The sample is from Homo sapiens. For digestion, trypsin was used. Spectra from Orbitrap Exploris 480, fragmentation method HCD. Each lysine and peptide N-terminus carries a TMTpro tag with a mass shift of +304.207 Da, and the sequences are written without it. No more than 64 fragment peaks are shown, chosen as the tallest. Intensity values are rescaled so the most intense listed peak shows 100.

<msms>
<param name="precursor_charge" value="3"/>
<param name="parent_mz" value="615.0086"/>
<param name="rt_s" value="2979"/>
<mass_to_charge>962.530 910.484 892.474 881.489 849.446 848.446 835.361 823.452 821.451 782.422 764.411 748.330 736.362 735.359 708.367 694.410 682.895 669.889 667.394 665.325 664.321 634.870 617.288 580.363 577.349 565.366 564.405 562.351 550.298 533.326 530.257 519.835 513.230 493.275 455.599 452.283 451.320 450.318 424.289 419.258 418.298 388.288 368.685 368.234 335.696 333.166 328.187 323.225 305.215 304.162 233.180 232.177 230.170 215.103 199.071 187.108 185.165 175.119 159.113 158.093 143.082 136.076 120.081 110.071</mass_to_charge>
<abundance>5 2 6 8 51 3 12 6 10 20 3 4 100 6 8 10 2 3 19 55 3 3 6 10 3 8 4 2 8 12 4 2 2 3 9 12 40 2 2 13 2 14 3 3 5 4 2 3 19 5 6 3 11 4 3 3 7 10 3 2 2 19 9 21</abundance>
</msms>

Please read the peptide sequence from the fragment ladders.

Precursor m/z = 615.0086, charge = 3+, neutral mass = 1842.004 Da.

Here is the y series, read from the C-terminus and starting from water plus a proton (19.018):
y1 451.320: +432.302 = K(+304.21)
y2 580.363: +129.043 = E
y3 667.394: +87.031 = S
y4 782.422: +115.028 = D
y5 881.489: +99.067 = V
The last y ion falls 961.52 short of MH+, which corresponds to an unresolved gap

b ladder (N-terminus first), start = proton (1.007):
b1 419.258: +418.251 = N with the terminal +304.21
b2 550.298: +131.040 = M
b3 665.325: +115.027 = D
b4 736.362: +71.037 = A
b5 849.446: +113.084 = L/I
b6 962.530: +113.084 = L/I

The peptide assignment is NMDAIIVDSEK, for which the calculated mass is 1842.005 Da. Caveat: nothing in these steps tells L from I.

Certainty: firm, 99%
Interpreted peaks: 451.320 = y1, 580.363 = y2, 667.394 = y3, 782.422 = y4, 881.489 = y5, 419.258 = b1, 550.298 = b2, 665.325 = b3, 736.362 = b4, 849.446 = b5, 962.530 = b6, 562.351 = y2-H2O, 764.411 = y4-H2O, 708.367 = a4, 821.451 = a5, 187.108 = int. VD-CO, 215.103 = int. VD, 328.187 = int. IVD, 305.215 = tag ion